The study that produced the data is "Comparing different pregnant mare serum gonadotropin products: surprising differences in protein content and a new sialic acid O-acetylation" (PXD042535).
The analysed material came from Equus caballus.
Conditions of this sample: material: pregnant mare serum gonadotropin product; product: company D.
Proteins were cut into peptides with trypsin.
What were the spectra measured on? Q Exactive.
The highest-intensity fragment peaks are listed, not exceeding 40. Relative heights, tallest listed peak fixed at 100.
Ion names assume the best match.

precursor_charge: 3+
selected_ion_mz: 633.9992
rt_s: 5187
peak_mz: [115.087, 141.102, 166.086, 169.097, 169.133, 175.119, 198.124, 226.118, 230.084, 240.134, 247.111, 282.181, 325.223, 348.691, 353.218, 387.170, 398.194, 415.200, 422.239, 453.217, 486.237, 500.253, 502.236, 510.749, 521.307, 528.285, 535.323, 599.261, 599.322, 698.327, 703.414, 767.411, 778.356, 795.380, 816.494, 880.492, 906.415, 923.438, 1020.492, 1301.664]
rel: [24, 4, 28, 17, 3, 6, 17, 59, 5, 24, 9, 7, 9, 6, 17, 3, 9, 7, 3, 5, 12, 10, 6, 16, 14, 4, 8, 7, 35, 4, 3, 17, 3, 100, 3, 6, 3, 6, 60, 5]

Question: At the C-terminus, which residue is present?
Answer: That is arginine (R).

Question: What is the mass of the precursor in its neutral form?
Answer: 1898.976 Da, the result of (m/z minus 1.00728) times 3.

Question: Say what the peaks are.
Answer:
ion	m/z
int. PA-CO	141.102
int. PA	169.097
y1	175.119
int. PQ-CO	198.124
int. PQ	226.118
int. PAA	240.134
b2	247.111
int. ALP	282.181
int. PAAL	353.218
int. M[+15.9949]PAA	387.170
y6^2	398.194
b4	415.200
b5-CH4SO	422.239
y7-H2O^2	453.217
b5	486.237
y8-NH3^2	502.236
y8^2	510.749
int. PAALPA	521.307
b6-CH4SO	535.323
y4	599.261
b6	599.322
y5	698.327
b8-CH4SO	703.414
b8	767.411
y6-NH3	778.356
y6	795.380
b9-CH4SO	816.494
b9	880.492
y7-NH3	906.415
y7	923.438
y8	1020.492
y11	1301.664

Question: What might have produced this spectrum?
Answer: VM[+15.9949]PAALPAIPQPVC[+57.0215]TYR (near certain)

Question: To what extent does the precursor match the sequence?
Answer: Against the calculated m/z of 633.9988, the error is +0.6 ppm.